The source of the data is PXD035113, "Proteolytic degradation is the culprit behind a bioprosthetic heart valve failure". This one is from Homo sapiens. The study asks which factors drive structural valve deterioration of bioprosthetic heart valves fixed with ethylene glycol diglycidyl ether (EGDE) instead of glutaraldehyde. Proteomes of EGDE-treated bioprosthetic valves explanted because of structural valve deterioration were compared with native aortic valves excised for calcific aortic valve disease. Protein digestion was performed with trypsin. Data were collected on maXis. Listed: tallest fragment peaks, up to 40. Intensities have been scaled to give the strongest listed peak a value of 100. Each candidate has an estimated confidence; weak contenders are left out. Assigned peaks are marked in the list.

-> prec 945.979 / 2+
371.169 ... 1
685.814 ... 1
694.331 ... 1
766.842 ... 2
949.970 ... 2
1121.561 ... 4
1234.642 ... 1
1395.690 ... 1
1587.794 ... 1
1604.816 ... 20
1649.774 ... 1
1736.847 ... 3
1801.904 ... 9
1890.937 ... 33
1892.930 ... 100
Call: no confident match